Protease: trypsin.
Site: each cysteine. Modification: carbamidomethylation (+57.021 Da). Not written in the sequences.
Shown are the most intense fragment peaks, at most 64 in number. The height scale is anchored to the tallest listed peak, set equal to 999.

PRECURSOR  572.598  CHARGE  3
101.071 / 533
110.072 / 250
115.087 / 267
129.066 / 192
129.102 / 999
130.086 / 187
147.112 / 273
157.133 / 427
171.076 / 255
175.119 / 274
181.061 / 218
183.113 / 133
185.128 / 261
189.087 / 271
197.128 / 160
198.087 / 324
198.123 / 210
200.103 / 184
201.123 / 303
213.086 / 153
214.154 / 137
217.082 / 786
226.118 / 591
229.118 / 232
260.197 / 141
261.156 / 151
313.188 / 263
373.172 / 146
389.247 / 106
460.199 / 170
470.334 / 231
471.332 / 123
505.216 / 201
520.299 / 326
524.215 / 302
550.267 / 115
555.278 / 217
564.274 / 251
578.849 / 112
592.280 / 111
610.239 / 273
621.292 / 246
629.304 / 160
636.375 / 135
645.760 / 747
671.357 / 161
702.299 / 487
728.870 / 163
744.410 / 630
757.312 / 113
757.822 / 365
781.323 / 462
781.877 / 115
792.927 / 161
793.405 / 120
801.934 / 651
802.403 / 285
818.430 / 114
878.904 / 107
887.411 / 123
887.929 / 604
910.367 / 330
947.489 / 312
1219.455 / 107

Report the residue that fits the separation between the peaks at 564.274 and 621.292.
The spacing comes out at 57.018. That corresponds to glycine (G), residue mass 57.021.

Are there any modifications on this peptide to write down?
No, nothing to report.

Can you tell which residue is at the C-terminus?
Arginine (R).

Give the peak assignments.
175.12 (y1+); 564.27 (y5+); 621.29 (y6+); 781.32 (y7+); 910.37 (y8+); 524.22 (y9++); 1219.46 (y11+); 610.24 (y11++); 645.76 (y12++); 702.30 (y13++); 185.13 (b2+); 313.19 (b3+); 757.31 (y14-H2O++); 757.82 (y14-NH3++); 157.13 (a2+); 101.07 (immonium Q); 110.07 (immonium H)

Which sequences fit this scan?
1) LAQIAGDHECGSSSQR, 0.99

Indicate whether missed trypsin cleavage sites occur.
No site was missed.